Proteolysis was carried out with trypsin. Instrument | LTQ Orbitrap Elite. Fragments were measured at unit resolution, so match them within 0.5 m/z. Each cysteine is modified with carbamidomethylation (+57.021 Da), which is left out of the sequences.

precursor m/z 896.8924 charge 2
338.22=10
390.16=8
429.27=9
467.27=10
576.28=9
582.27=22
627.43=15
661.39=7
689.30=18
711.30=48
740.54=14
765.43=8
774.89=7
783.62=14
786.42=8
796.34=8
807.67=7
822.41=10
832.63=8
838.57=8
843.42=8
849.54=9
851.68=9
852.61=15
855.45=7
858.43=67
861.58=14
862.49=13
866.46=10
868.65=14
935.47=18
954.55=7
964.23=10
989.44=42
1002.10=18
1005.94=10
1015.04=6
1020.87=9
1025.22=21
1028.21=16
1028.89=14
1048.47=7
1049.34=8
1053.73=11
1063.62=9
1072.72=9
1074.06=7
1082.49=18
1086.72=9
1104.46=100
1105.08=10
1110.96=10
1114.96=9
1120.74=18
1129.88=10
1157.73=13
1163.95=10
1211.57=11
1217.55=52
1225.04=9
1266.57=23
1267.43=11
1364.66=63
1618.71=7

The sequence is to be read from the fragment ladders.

Precursor m/z = 896.8924, charge = 2+, neutral mass = 1791.770 Da.

y ions read from the C-terminal end; the starting point is water plus a proton (19.018):
y2 338.22: +319.20 = tentatively R + Y, order unknown
y3 467.27: +129.05 = E
y4 582.27: +115.00 = D
y5 711.30: +129.03 = E
y6 858.43: +147.13 = F
y7 989.44: +131.01 = M
y8 1104.46: +115.02 = D
y9 1217.55: +113.09 = L/I
y10 1364.66: +147.11 = F
MH+ - last y ion: 428.12 = residues left unassigned

From the N-terminus, the b series, with one proton (1.007) as its origin:
b 429.27: +428.26 = residues left unassigned
b 576.28: +147.01 = F
b 689.30: +113.02 = L/I
b 935.47: +246.17 = tentatively D + M, or F + V, or M(+15.99) + V, order unknown
b 1082.49: +147.02 = F
b 1211.57: +129.08 = E
b 1618.71: +407.14 = residues left unassigned
From: last b ion; to: whole peptide (MH+ - H2O); difference: 156.06 = R

Given the precursor mass, the b ion at 1618.71 and the y ion at 338.22 break bonds that are 163.15 apart: Y

So far the sequence reads (428.26 Da)FLDMFEDEYR, with masses in place of the unread parts. Each L may be isoleucine.

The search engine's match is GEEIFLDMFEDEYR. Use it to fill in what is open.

428.26: GEEI, 428.191 by calculation
The peptide's calculated mass is 1791.766 Da.

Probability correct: 99%
Fragment matches: 338.22 = y2 | 467.27 = y3 | 582.27 = y4 | 711.30 = y5 | 858.43 = y6 | 989.44 = y7 | 1104.46 = y8 | 1217.55 = y9 | 1364.66 = y10 | 868.65 = y13 2+ | 429.27 = b4 | 576.28 = b5 | 689.30 = b6 | 935.47 = b8 | 1082.49 = b9 | 1211.57 = b10 | 1618.71 = b13 | 786.42 = b7-H2O | 661.39 = a6